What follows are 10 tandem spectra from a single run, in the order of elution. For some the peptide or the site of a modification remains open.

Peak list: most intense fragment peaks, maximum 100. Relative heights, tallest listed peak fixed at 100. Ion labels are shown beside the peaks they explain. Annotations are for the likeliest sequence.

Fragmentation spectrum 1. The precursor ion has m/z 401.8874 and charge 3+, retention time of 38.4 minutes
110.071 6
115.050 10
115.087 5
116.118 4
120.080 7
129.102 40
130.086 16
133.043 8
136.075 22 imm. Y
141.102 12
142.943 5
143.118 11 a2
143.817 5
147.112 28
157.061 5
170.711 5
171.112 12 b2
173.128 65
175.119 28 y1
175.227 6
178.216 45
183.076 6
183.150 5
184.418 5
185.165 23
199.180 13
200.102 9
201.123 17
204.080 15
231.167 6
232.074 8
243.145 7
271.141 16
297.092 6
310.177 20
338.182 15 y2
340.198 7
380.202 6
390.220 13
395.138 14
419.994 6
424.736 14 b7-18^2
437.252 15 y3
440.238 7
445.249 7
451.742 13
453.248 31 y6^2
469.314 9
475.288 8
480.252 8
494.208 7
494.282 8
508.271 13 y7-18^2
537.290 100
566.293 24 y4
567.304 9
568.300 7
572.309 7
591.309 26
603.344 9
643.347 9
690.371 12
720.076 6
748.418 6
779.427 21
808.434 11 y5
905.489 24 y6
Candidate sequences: {"VAQPK[+114.0429]EVYR": 0.99}
PTMs: a diglycine remnant of ubiquitin on K5; Elemental formula: C53H86N16O16; Order taken from the database: V1-A2

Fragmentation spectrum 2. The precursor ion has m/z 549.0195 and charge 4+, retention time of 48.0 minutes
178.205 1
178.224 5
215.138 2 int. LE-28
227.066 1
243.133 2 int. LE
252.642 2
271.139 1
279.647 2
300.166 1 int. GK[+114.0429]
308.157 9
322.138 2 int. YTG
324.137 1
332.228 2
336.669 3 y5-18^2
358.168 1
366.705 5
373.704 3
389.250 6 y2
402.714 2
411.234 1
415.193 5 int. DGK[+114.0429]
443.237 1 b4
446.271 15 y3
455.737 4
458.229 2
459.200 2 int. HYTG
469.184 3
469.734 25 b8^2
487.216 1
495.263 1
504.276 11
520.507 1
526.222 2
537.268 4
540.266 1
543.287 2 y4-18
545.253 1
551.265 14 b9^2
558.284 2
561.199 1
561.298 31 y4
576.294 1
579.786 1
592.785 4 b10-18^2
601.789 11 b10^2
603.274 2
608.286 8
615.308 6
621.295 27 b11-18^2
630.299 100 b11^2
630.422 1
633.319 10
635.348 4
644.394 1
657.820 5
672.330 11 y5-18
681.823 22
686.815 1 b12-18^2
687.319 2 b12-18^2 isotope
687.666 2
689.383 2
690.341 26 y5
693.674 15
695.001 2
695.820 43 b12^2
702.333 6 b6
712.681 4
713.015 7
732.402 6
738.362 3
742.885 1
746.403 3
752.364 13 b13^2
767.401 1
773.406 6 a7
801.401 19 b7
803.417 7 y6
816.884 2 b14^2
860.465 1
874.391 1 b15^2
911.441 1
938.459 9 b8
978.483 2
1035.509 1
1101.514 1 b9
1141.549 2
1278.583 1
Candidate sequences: {"RGQTC[+57.0215]VVHYTGMLEDGK[+114.0429]K": 0.90, "RGQTC[+57.0215]VVHYTGMLEDGKK[+114.0429]": 0.05}
The doubt is over which residue is modified.
PTMs: carbamidomethylation on C5 and a diglycine remnant of ubiquitin on K17; Elemental formula: C91H149N29O30S2; Order taken from the database: R1-T4, C5-V6, K17-K18

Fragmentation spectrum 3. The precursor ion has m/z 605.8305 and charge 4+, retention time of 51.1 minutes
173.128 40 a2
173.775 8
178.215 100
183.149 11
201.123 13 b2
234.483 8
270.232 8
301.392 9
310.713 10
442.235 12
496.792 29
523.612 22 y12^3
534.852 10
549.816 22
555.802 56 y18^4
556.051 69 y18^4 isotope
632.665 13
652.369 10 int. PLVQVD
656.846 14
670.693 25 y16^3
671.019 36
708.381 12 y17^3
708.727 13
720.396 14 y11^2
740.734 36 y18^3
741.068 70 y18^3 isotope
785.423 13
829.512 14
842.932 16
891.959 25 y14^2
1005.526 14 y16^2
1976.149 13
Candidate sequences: {"SLPLVQVDEK[+114.0429]GEKVRPNQNR": 0.70, "SLPLVQVDEKGEK[+114.0429]VRPNQNR": 0.20}
The doubt is over which residue is modified.

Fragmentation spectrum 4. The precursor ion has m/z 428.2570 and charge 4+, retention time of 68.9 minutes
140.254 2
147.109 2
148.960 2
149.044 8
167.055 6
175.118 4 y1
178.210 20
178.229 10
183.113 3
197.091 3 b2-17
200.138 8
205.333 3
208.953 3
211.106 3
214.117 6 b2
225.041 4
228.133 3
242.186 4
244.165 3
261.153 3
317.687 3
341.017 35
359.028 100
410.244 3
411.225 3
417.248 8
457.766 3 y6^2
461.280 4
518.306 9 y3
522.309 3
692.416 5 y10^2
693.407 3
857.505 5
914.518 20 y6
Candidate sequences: {"VNLEVIKPWITK[+114.0429]R": 0.90}
PTMs: a diglycine remnant of ubiquitin on K12; Elemental formula: C79H132N22O20; Order taken from the database: V1-N2, E4-K7, P8-I10, T11-K12

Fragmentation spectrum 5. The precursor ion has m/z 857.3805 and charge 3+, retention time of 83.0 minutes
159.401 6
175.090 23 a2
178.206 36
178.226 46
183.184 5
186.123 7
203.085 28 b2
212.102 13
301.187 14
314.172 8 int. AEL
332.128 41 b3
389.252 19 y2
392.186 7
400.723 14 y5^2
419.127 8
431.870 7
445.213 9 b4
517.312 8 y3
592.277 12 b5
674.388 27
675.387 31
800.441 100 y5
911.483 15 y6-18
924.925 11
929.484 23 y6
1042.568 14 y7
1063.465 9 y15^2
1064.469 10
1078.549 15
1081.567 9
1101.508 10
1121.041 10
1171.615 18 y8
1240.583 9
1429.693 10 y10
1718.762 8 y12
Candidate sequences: {"MAELFMEC[+57.0215]EEEELEPWQK[+114.0429]K": 0.99}
PTMs: carbamidomethylation on C8 and a diglycine remnant of ubiquitin on K18; Elemental formula: C111H168N26O38S3; Order taken from the database: M1-A2, M6-E7, C8-E9, P15-W16, K18-K19

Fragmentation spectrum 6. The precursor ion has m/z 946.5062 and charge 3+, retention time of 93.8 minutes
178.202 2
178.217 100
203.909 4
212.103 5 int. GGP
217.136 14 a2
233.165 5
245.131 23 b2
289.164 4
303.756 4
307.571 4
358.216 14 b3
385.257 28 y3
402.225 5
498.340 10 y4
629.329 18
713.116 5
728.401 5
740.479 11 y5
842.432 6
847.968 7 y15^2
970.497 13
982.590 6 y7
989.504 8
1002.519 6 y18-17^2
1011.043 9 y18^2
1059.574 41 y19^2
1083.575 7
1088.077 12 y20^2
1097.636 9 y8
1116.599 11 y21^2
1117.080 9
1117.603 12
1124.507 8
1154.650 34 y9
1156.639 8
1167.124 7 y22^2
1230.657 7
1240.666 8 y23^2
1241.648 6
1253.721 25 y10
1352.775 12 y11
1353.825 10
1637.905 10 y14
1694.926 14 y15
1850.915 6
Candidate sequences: {"IMLFTGGPPTQGPGMVVGDELK[+114.0429]IPIR": 0.99}
PTMs: a diglycine remnant of ubiquitin on K22; Elemental formula: C127H209N33O36S2; Order taken from the database: I1-M2, P9-Q11, P13-M15, E20-L21, P24-R26

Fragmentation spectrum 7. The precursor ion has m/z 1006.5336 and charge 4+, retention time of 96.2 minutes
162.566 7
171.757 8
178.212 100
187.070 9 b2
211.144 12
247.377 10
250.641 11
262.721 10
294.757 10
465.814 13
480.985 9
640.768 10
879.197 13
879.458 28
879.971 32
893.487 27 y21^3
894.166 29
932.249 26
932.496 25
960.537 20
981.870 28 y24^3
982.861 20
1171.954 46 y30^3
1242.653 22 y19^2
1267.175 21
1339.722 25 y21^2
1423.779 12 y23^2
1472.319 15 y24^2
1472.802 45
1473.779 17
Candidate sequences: {"ADIPLPEGEASPPAPPLK[+114.0429]QVLEM[+15.9949]QEQLQKLEVELR": 0.40, "ADIPLPEGEASPPAPPLKQVLEM[+15.9949]QEQLQK[+114.0429]LEVELR": 0.20, "none of these": 0.40}
The doubt is over which residue is modified.

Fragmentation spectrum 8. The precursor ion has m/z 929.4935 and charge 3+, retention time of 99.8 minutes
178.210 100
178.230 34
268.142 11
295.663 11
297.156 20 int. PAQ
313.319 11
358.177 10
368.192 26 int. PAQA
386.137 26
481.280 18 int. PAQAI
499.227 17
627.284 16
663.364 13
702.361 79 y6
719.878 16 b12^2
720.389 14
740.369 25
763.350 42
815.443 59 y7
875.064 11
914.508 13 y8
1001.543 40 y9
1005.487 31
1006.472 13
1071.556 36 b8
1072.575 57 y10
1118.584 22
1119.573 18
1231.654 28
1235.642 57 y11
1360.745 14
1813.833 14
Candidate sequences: {"SK[+114.0429]QNWSLLPAQAIYASVLPGELMR": 0.90}
PTMs: a diglycine remnant of ubiquitin on K2; Elemental formula: C125H200N34O36S; Order taken from the database: S1-L8, P9-A12, P19-R24

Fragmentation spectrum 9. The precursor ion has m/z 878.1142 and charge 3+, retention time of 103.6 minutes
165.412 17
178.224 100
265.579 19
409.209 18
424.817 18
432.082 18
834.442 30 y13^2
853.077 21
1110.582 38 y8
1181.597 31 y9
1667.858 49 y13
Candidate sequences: {"QMLAVSATYPEFLANALTK[+114.0429]YMR": 0.60, "none of these": 0.40}

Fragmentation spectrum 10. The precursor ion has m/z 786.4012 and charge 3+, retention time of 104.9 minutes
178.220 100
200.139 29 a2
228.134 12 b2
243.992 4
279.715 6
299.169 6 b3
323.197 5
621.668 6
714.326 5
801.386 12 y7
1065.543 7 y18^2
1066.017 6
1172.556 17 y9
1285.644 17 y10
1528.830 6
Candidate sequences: {"NLATTVTEEILEK[+114.0429]SFSEFGK": 0.90}
PTMs: a diglycine remnant of ubiquitin on K13; Elemental formula: C104H165N25O37; Order taken from the database: N1-L2, T4-I10, E12-K13, S14-K20

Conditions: Derived from Homo sapiens. The protease here was trypsin. MS2 spectra: HCD, acquired on Orbitrap Fusion Lumos.